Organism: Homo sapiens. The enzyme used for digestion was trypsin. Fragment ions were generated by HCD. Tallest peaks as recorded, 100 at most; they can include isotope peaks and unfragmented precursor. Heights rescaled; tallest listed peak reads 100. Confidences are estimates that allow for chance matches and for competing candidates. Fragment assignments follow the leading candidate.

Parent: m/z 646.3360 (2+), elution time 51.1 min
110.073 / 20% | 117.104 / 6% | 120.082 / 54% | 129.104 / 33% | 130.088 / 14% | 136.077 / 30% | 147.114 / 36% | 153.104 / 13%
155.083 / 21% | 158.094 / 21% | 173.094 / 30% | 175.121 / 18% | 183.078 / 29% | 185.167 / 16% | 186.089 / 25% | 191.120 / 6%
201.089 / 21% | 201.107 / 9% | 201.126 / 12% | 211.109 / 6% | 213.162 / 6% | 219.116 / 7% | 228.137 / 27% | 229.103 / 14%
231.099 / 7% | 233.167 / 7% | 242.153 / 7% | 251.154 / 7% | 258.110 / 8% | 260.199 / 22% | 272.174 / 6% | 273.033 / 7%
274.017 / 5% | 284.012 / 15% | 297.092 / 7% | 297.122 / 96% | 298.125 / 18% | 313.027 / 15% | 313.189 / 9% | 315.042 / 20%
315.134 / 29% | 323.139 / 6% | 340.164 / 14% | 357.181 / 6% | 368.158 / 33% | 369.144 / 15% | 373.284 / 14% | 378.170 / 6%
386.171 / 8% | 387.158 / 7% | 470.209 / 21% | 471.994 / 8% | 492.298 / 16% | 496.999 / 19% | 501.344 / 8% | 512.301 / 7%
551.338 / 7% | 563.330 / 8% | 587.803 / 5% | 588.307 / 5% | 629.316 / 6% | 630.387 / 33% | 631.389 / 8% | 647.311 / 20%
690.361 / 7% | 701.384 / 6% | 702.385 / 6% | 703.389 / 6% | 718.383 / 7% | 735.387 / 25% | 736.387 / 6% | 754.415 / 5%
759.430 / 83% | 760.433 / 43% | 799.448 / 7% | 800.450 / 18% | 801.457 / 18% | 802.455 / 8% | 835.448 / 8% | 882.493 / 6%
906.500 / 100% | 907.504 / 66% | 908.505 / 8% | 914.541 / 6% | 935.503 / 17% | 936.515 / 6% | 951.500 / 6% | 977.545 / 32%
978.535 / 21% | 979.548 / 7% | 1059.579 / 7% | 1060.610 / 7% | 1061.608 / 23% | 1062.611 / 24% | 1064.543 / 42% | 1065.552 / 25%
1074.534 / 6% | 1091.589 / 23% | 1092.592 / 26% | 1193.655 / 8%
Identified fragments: 906.500 = y7, 297.122 = b3-H2O, 759.430 = y6, 907.504 = y7 isotope, 120.082 = immonium F, 760.433 = y6 isotope, 147.114 = y1, 368.158 = b4-H2O, 630.387 = y5, 129.104 = y1-H2O, 977.545 = y8, 173.094 = a2, 183.078 = b2-H2O, 315.134 = b3, 1092.592 = y9 isotope, 186.089 = internal AN, 1091.589 = y9, 260.199 = y2, 158.094 = internal AN-CO, 201.089 = b2, 298.125 = b3-H2O isotope, 369.144 = b4-NH3, 373.284 = y3, 130.088 = y1-NH3, 631.389 = y5 isotope, 258.110 = internal EQ, 501.344 = y4, 908.505 = y7 2nd isotope, 386.171 = b4, 387.158 = internal EEQ, 219.116 = internal AF, 242.153 = internal QL, 191.120 = internal AF-CO
Best hit: EANAFEEQLLK
Estimated probability: 99%
Error: +9.2 ppm
Matched intensity: 55%
Backbone bonds with an ion: 9 of 10
Protein's organism: Homo sapiens
Observed mass: 1290.657 Da
Stretches of unproven order: E1-A2